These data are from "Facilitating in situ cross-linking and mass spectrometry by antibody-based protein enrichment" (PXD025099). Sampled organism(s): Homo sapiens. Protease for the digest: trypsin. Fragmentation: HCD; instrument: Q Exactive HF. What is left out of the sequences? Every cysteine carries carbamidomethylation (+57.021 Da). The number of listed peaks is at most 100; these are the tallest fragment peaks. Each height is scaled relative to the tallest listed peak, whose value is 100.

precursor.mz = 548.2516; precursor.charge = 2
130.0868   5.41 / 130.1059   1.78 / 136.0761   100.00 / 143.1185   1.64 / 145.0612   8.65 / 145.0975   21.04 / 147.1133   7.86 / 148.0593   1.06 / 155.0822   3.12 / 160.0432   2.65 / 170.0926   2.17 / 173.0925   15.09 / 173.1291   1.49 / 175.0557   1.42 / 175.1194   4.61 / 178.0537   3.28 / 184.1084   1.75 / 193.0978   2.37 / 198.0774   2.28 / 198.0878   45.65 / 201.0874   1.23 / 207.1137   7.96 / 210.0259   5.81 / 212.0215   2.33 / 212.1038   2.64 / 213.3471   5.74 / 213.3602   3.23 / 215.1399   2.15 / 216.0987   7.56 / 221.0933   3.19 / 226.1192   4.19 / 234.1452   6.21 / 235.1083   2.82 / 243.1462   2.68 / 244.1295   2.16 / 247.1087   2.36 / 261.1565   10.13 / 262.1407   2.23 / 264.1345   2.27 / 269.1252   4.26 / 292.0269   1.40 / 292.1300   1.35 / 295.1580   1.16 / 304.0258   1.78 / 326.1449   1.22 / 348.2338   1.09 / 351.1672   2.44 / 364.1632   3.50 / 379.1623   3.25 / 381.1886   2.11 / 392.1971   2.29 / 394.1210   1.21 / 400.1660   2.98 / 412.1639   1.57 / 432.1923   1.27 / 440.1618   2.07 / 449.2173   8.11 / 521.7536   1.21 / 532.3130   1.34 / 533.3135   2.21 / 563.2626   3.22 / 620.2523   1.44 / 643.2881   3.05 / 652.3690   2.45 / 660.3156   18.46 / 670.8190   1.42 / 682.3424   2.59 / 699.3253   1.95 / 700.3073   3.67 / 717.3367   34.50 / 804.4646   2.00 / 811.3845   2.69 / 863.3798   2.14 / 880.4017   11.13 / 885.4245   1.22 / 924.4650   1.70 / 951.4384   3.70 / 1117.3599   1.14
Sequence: (carb)-TAYGPNGMNK
ID confidence: fairly confident
Error: +6.5 ppm
Backbone bonds with an ion: 9 of 9
From protein: T-complex protein 1 subunit theta (CCT8, P50990)
Protein positions: 45-54
Residues the ladder does not order: none
Fragment ions: 130.0868 [y1-NH3], 136.0761 [immonium Y], 145.0612 [b1], 147.1133 [y1], 155.0822 [int(GP)], 184.1084 [int(PN-CO)], 193.0978 [int(YG-CO)], 198.0878 [b2-H2O], 207.1137 [int(AY-CO)], 212.1038 [int(PN)], 216.0987 [b2], 221.0933 [int(YG)], 235.1083 [int(AY)], 243.1462 [y2-H2O], 244.1295 [y2-NH3], 261.1565 [y2], 269.1252 [int(GPN)], 292.1300 [int(AYG)], 326.1449 [int(GPNG)], 351.1672 [a3], 379.1623 [b3], 392.1971 [y3], 400.1660 [int(PNGM)], 432.1923 [y4-NH3], 449.2173 [y4], 563.2626 [y5], 643.2881 [y6-NH3], 660.3156 [y6], 700.3073 [y7-NH3], 717.3367 [y7], 863.3798 [y8-NH3], 880.4017 [y8], 951.4384 [y9]